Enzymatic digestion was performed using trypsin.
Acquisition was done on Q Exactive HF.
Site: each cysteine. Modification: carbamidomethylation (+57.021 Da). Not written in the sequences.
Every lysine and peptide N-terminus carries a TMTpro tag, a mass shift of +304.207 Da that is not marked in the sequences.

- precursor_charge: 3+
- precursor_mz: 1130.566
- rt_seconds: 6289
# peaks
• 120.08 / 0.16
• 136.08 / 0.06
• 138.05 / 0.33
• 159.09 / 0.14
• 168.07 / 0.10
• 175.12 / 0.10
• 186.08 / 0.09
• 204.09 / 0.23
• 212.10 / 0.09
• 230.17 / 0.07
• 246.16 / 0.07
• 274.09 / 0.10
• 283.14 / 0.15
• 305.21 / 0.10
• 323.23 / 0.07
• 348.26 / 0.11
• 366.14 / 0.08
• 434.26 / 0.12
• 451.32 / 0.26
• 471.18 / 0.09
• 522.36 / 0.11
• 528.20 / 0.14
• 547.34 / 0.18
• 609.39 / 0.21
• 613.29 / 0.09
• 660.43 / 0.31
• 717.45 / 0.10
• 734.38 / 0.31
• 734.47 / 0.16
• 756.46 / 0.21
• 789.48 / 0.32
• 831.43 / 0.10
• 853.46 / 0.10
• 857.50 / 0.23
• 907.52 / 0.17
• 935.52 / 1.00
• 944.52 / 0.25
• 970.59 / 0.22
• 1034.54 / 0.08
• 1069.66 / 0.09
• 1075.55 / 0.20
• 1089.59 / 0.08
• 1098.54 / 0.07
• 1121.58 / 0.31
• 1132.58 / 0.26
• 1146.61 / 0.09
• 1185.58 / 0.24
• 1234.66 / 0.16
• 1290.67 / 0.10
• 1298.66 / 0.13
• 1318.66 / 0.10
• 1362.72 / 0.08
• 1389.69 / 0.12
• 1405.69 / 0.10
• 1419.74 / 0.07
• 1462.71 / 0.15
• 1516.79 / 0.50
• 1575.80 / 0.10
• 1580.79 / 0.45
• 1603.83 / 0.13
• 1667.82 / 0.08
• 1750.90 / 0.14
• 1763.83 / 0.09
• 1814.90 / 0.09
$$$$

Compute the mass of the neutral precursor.
With 1.00728 as the proton mass, (m/z − 1.00728) × 3 = 3388.676 Da.

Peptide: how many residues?
Peptide length = 30 residues.

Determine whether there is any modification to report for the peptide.
Yes. Mods: dioxidation on W5 and oxidation on M26.

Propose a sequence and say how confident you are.
EIIGW(+31.99)PGGSGDGIFSPGGAISNMYAM(+15.99)LIAR
P(correct): 85%

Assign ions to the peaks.
175.12  y1
246.16  y2
853.46  y7
1098.54  y9
1185.58  y10
1298.66  y11
1580.79  y15
1667.82  y16
1814.90  y17
434.26  b1
547.34  b2
660.43  b3
717.45  b4
935.52  b5
1089.59  b7
1146.61  b8
1290.67  b10
1405.69  b11
1462.71  b12
1575.80  b13
1034.54  y9-CH4SO
1121.58  y10-CH4SO
1234.66  y11-CH4SO
1362.72  y13-CH4SO
1419.74  y14-CH4SO
1516.79  y15-CH4SO
1603.83  y16-CH4SO
1750.90  y17-CH4SO
907.52  a5
212.10  internal PGG
283.14  internal PGGA
471.18  internal PGGSGD
120.08  Imm-F
136.08  Imm-Y
159.09  Imm-W
305.21  intact tag

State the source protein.
Glutamate decarboxylase 2 (Gad2, Q05683), residues 226 to 255.